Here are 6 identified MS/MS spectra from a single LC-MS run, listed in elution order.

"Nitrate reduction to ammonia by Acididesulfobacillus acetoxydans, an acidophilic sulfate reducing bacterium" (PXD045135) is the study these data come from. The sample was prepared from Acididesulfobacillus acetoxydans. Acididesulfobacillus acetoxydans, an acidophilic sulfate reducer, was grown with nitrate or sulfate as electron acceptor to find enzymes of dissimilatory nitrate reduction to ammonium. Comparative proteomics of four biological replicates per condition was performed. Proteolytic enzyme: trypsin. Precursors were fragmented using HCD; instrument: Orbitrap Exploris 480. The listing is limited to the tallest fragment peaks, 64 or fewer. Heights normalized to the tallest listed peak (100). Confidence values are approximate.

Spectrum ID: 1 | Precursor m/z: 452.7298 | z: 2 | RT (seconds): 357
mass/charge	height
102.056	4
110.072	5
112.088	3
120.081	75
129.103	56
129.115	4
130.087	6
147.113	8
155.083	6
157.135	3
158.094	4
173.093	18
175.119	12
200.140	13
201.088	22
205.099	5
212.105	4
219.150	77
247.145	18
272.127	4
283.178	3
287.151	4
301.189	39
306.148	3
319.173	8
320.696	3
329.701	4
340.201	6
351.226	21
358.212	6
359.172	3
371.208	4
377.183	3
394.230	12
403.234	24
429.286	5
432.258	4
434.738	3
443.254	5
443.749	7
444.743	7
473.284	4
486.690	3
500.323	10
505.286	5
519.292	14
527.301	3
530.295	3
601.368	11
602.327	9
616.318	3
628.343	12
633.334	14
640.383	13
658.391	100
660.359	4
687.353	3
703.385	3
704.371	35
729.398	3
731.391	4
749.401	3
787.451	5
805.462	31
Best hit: AEANSLSGR - 99%
Fragment ions: {"y7": 704.371, "b2": 201.088, "a2": 173.093, "y5": 519.292, "y6": 633.334, "y1": 175.119, "y3": 319.173, "y4": 432.258, "immonium E": 102.056, "y1-NH3": 158.094, "b3": 272.127, "immonium R": 129.115, "immonium R-NH3": 112.088}
Another precursor seems to contribute: VFGTAKPGK, 2+, precursor 452.77. Ions: y1 147.113, b2 247.145, y3 301.189, y4 429.286, y5 500.323, y6 601.368, y7 658.391, y8 805.462

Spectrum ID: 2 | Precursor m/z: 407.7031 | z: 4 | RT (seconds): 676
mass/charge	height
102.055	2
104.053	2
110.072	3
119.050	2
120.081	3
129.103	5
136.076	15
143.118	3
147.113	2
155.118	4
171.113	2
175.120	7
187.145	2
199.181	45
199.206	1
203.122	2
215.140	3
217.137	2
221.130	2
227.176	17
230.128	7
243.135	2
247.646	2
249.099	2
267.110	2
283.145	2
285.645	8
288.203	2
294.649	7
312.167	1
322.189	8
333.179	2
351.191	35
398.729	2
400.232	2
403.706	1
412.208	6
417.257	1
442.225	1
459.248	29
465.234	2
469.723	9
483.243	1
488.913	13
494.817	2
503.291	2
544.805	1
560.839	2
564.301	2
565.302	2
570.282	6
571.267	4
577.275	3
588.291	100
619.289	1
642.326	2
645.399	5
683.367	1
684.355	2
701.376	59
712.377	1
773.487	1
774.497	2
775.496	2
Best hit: YARGEIDAEEYRR - 90%
Fragment ions: {"immonium Y": 136.076, "y12+++": 488.913, "y7++": 469.723, "y1": 175.120, "y6++": 412.208, "b5": 577.275, "immonium E": 102.055, "y11+++": 465.234, "y3++": 247.646, "y4++": 312.167}

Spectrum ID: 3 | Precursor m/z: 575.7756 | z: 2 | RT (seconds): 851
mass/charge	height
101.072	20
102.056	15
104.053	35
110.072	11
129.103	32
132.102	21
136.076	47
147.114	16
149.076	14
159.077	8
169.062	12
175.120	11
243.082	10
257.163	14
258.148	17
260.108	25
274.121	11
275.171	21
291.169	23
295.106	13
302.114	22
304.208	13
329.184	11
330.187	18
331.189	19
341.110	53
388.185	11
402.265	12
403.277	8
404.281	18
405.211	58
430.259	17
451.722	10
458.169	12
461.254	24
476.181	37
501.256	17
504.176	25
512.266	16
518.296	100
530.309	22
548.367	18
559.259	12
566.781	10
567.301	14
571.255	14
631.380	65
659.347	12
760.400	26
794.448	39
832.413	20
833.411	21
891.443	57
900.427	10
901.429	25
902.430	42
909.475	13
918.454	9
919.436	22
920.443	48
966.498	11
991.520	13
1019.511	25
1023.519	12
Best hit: MQMTEGIANR - 99%
Fragment ions: {"y8": 891.443, "immonium M": 104.053, "y7": 760.400, "y9": 1019.511, "b2": 260.108, "y5": 530.309, "immonium Q": 101.072, "y9-H2O++": 501.256, "immonium E": 102.056, "y6": 659.347, "y1": 175.120, "b2-NH3": 243.082}

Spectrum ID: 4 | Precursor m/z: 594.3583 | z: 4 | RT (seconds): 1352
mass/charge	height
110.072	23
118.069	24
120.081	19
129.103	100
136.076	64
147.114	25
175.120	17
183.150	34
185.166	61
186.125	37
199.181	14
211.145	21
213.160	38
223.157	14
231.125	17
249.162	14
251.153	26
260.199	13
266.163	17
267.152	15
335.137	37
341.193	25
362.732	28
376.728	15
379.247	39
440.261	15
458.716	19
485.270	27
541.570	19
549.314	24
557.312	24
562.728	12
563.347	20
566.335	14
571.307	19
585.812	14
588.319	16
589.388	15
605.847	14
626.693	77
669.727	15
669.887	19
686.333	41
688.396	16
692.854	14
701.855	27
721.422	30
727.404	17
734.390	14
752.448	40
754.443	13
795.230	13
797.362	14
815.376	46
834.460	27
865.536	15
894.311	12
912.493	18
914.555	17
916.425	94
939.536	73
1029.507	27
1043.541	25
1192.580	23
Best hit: LVVGKPLTLDQLKAPEGVANRR - 99%
Fragment ions: {"y17+++": 626.693, "y17++": 939.536, "a2": 185.166, "b2": 213.160, "y20+++": 721.422, "y15++": 834.460, "y9++": 485.270, "y10++": 549.314, "y12++": 669.887, "y13++": 727.404, "y1": 175.120, "y19+++": 688.396, "y11++": 605.847, "y21+++": 754.443}
Another precursor seems to contribute: KHIPIYLTEDMVGHK, 3+, precursor 594.32. Ions: y1 147.114, b2 266.163, y3 341.193, b3 379.247, y4 440.261, y5 571.307, b5 589.388, y6 686.333, b6 752.448, y7 815.376, b7 865.536, y8 916.425, y9 1029.507

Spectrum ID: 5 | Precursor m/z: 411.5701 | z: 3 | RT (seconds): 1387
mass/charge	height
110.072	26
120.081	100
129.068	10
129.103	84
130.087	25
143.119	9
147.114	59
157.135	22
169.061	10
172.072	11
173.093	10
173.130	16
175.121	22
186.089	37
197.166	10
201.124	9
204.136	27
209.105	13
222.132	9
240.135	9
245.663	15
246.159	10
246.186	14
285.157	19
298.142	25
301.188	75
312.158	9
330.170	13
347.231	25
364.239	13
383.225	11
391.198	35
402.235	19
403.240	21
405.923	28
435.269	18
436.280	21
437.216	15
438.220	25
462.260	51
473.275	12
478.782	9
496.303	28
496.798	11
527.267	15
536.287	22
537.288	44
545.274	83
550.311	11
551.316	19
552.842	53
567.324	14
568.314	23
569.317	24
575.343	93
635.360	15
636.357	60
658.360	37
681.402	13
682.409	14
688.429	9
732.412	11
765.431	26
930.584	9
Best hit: KFDPGILDTVK - 99%
Fragment ions: {"immonium F": 120.081, "y5": 575.343, "y1-H2O": 129.103, "b5": 545.274, "y1": 147.114, "y4": 462.260, "b6": 658.360, "b3": 391.198, "y1-NH3": 130.087, "y3": 347.231, "b5-H2O": 527.267, "y2": 246.186, "internal LDT": 330.170, "internal LDT-H2O": 312.158, "y6": 688.429}

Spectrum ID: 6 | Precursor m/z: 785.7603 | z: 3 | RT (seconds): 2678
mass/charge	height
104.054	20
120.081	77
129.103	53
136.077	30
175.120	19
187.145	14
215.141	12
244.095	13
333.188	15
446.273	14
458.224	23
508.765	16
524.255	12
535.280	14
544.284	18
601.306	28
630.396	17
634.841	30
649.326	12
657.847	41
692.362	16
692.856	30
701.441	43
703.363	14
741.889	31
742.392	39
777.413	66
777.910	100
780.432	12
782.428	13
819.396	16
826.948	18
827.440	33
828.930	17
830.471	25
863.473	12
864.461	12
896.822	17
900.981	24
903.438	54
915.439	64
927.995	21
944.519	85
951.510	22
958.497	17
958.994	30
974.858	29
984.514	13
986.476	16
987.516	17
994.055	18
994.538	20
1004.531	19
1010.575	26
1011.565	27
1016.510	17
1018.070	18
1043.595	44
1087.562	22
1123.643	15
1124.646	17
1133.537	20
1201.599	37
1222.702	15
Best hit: TLLNPKDEVIVFAPFFGEYR - 90%
Fragment ions: {"immonium F": 120.081, "y7": 915.439, "immonium Y": 136.077, "y7++": 458.224, "y9": 1133.537, "y1": 175.120, "b10 isotope": 1124.646, "y8": 986.476, "b10": 1123.643, "b11": 1222.702, "a2": 187.145, "b7": 782.428, "y4": 524.255, "b2": 215.141}
Another precursor seems to contribute: RTPGFTGADLANLVNEAALLSAR, 3+, precursor 786.43. Ions: y3 333.188, y4 446.273, y6 630.396, y8 830.471, b9 903.438, y9 944.519, y10 1043.595, b11 1087.562, b12 1201.599